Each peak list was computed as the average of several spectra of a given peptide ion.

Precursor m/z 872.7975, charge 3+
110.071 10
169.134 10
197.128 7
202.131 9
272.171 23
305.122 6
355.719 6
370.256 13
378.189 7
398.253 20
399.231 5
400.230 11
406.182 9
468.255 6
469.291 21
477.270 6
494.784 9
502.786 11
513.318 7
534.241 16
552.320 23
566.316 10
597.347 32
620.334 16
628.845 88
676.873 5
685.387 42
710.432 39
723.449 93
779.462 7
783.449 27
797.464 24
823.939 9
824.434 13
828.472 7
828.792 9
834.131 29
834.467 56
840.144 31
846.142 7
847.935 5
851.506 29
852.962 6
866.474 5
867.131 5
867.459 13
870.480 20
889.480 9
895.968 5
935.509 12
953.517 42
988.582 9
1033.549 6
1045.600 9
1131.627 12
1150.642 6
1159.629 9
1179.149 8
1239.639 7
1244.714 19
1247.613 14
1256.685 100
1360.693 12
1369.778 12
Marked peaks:
- 110.071: H immonium
- 169.134: internal PV-CO
- 197.128: internal PV
- 202.131: b1
- 272.171: y2
- 370.256: a3
- 398.253: b3
- 400.230: y3
- 406.182: internal PNGH
- 469.291: b4
- 494.784: y8++
- 513.318: y4
- 534.241: internal PNGHQ
- 597.347: b5
- 620.334: y11-NH3++
- 628.845: y11++
- 676.873: y12-NH3++
- 685.387: y12++
- 710.432: b6
- 723.449: y6
- 783.449: y14++
- 797.464: b7
- 840.144: precursor-H3PO4+++
- 851.506: y7
- 953.517: b9-H3PO4
- 1159.629: y10
- 1247.613: b11
- 1256.685: y11
- 1360.693: b12
- 1369.778: y12
ID: (itraq4)-GPVAQLSSS(ph)PVLPNGHQPLLQPR
Est. probability: 85%
Competing matches: (itraq4)-GPVAQLSS(ph)SPVLPNGHQPLLQPR (15%)
Positional isomers that this scan does not fully resolve.
Formula: C110[13C]3H187N33[15N]O35P
Intensity explained: 68%
Backbone bonds with an ion: 16 of 22
Protein match: WASH complex subunit 2 (Washc2, Q6PGL7)
Position in protein: 1059-1081
Residues whose order the peaks leave open: P2-V3, S8-S9, P10-V11, N14-G15, P18-L19, P22-R23

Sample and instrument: Sample species: Mus musculus. MS2 fragmentation method: HCD.